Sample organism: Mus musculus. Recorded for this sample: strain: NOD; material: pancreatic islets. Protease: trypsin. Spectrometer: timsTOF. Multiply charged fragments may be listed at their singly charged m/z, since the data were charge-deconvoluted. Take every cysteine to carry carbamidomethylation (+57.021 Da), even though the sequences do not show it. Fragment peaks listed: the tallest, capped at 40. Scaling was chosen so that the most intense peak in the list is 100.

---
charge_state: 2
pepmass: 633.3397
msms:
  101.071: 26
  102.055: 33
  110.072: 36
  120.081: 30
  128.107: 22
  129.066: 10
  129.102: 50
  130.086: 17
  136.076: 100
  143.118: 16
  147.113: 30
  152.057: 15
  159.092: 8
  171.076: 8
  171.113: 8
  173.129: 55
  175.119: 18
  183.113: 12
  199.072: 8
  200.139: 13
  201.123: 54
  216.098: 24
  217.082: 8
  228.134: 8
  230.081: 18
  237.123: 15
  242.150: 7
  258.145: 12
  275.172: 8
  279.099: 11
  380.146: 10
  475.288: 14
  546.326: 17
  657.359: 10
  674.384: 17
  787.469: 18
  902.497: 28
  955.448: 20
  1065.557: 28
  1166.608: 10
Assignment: VTYDIQASLQK
Certainty: 99%
Molecular formula: C56H92N14O19; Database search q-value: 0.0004; Neutral mass: 1264.665 Da
Peak assignments: imm(Q) 101.071, y1-H2O+ 129.102, y1-NH3+ 130.086, imm(Y) 136.076, y1+ 147.113, a2+ 173.129, b2-H2O+ 183.113, b2+ 201.123, internal-IQ 242.150, y2-NH3+ 258.145, y2+ 275.172, internal-YD 279.099, internal-TYD 380.146, y4+ 475.288, y5+ 546.326, y6-NH3+ 657.359, y6+ 674.384, y7+ 787.469, y8+ 902.497, y9+ 1065.557, y10+ 1166.608